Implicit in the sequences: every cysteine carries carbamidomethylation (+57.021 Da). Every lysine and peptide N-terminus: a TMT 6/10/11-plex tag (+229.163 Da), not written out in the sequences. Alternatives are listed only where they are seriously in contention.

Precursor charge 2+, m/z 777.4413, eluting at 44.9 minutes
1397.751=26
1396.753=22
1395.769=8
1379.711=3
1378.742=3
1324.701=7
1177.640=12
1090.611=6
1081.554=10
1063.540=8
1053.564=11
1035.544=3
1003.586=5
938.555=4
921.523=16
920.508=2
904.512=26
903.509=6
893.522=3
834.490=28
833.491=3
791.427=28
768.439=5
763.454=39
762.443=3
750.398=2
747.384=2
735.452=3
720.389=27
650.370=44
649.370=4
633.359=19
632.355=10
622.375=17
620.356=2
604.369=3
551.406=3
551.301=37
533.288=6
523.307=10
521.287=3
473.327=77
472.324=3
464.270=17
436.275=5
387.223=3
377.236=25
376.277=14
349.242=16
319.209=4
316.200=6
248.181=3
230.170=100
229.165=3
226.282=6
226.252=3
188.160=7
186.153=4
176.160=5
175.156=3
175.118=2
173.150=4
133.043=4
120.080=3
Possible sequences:
  FSSVLASCPK [high]
PTMs: only the fixed ones | Elemental formula: C64[13C]8H118N14[15N]2O19S | Monoisotopic mass: 1552.8689 Da | Precursor error: -0.5 ppm | Bonds covered: 9 of 9 | Source protein: Transcription factor A, mitochondrial (TFAM, Q00059) | Species: Homo sapiens | Termini: one end was not made by the enzyme | Order taken from the database: none
Fragment ions: 120.080 (imm F) | 133.043 (imm C(cam)) | 230.170 (whole tag) | 349.242 (a1) | 376.277 (y1) | 377.236 (b1) | 387.223 (int SSVL) | 436.275 (a2) | 464.270 (b2) | 473.327 (y2) | 523.307 (a3) | 533.288 (b3-H2O) | 551.301 (b3) | 622.375 (a4) | 632.355 (b4-H2O) | 633.359 (y3) | 650.370 (b4) | 720.389 (y4) | 763.454 (b5) | 768.439 (prec-H2O++) | 791.427 (y5) | 834.490 (b6) | 893.522 (a7) | 903.509 (b7-H2O) | 904.512 (y6) | 921.523 (b7) | 1003.586 (y7) | 1053.564 (a8) | 1063.540 (b8-H2O) | 1081.554 (b8) | 1090.611 (y8) | 1177.640 (y9)

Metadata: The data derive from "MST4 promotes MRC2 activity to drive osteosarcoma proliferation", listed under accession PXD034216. This sample is of Homo sapiens origin. Sample conditions: strain: SaOS-2; material: osteosarcoma cells; tmt mix: MST4 overexpression and empty vector control, three replicates each. Digestion: trypsin. Instrument and fragmentation method: Orbitrap Fusion, HCD.